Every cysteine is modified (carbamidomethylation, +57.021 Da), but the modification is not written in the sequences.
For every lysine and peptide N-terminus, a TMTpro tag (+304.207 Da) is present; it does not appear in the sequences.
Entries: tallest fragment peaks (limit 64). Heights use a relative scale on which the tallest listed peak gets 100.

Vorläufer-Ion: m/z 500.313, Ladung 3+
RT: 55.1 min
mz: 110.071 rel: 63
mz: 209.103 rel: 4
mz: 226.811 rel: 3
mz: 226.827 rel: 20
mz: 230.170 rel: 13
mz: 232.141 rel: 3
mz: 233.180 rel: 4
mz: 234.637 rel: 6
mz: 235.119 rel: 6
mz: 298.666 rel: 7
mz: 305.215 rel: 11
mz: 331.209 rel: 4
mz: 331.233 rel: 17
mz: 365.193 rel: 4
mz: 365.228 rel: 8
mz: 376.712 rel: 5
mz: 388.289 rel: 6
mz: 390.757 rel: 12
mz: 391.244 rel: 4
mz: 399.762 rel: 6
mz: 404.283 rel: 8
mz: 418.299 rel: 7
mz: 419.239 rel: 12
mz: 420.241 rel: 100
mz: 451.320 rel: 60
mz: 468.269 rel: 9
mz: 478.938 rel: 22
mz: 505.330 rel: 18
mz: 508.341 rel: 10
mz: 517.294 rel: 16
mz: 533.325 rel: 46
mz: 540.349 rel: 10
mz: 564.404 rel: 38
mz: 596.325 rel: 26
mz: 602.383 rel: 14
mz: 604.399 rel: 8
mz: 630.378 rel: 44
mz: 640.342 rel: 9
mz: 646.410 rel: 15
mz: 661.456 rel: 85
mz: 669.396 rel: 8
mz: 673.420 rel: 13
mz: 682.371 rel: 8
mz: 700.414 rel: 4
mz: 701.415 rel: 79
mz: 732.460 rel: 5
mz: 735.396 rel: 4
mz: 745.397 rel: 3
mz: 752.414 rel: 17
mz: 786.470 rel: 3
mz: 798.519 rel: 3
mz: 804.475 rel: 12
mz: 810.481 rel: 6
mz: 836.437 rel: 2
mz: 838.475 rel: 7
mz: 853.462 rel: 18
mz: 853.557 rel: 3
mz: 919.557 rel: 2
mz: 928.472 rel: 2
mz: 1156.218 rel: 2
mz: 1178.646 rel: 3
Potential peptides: {"DPLAHPLK": "99%"}
PTMs: only the fixed ones
Formula: C57[13C]14H117N13[15N]4O17
Theoretical neutral mass: 1497.9164 Da
Explained intensity: 63%
Fragment ions: y1 451.320, y2 564.404, y3 661.456, y3++ 331.233, y4 798.519, y4++ 399.762, y7++ 540.349, b1 420.241, b2 517.294, b3 630.378, b4 701.415, b5 838.475, b6++ 468.269, y4-NH3++ 391.244, a3 602.383, a4 673.420, a5 810.481, internal AH 209.103, internal HP 235.119, internal PLAH 419.239, imm H 110.071, intact tag 305.215

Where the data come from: Cleaved with trypsin. Note that the instrument was Orbitrap Fusion Lumos.